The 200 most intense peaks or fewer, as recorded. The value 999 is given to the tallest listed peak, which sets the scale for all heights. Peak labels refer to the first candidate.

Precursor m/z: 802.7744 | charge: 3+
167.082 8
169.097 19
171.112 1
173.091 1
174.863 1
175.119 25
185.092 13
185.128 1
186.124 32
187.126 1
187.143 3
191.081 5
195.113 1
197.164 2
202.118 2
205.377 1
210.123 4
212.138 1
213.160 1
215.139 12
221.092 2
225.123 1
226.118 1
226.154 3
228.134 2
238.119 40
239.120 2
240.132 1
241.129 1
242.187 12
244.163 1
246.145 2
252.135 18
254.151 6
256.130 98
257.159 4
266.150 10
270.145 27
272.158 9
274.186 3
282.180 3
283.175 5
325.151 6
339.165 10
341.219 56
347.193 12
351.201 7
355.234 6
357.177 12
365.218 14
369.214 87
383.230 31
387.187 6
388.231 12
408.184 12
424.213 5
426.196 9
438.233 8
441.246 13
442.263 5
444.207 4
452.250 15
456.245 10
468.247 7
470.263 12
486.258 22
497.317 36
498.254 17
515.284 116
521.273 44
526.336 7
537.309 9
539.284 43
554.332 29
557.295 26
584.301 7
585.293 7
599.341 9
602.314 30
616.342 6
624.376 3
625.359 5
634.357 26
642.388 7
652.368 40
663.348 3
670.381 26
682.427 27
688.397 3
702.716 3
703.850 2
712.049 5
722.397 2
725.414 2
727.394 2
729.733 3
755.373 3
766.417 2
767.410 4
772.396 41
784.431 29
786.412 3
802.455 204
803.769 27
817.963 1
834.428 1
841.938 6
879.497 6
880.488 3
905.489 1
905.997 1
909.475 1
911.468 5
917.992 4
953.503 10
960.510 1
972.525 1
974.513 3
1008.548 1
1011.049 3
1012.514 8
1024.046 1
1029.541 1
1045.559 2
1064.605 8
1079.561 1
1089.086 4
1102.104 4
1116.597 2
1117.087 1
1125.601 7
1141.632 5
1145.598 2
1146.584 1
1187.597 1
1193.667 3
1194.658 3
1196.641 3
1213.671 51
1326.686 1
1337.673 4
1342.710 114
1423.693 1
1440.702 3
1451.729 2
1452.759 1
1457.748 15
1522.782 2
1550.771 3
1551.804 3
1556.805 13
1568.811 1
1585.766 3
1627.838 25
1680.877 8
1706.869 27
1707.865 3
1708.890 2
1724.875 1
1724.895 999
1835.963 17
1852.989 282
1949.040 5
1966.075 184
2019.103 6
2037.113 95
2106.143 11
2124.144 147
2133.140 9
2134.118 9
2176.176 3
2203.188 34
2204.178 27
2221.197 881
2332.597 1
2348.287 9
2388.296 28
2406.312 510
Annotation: y16 (1724.895), y21 (2221.197), parent (2406.312), y17 (1852.989), y18 (1966.075), y20 (2124.144), y12 (1342.710), internal PSA (256.130), y19 (2037.113), internal PSAL (369.214), y11 (1213.671), y7 (772.396), internal PSA-H2O (238.119), y21-H2O (2203.188), b2 (186.124), b6 (554.332), b7 (682.427), y21-H2O isotope (2204.178), y1 (175.119), y15 (1627.838), b2-NH3 (169.097), y17-NH3 (1835.963), y13 (1457.748), internal PS (185.092), y14 (1556.805), b5 (441.246), internal LT (215.139), y3 (388.231), internal LK (242.187), y20-H2O (2106.143), b3-NH3 (266.150), b6-NH3 (537.309), b21 (2133.140), internal SAL (272.158), y9-NH3 (1012.514), internal PS-H2O (167.082), b11 (1064.605), a6 (526.336), y10-NH3 (1125.601), b20 (2019.103), internal SAL-H2O (254.151), y18-NH3 (1949.040), y8-NH3 (911.468), b3 (283.175), y17-H2O++ (917.992), y21-H2O++ (1102.104), internal TENV (444.207), y2-NH3 (257.159), y12-NH3++ (663.348), internal LT-CO (187.143), y2 (274.186), y13-NH3 (1440.702), internal KP (226.154), y7-NH3 (755.373), y11-NH3 (1196.641), internal PSA-H2O isotope (239.120), b22++ (1116.597), b16++ (817.963), y9 (1029.541), b2 isotope (187.126), internal AL (185.128), internal AV (171.112)
Sequence: GKPSALKPAVDEALTRPGTENVR, 0.99
Elemental formula: C103H176N32O34 | Theoretical neutral mass: 2405.3027 Da | Mass error: -0.5 ppm | Explained intensity: 76% | Backbone bonds with an ion: 16 of 22 | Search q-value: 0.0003 | From protein: Acetyl-coenzyme A synthetase (acsA2, A0ABY3Z215) | Organism: Streptomyces rimosus | Residues whose order the peaks leave open: G1-K2, A13-L14, T15-R16, P17-E20

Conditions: The sample comes from Streptomyces rimosus subsp. rimosus. Experimental condition: material: cells. Digestion was done with trypsin. Mass spectrometer used: Q Exactive HF. These are deconvoluted peaks, so an ion of higher charge, the precursor included, can appear at its 1+ m/z.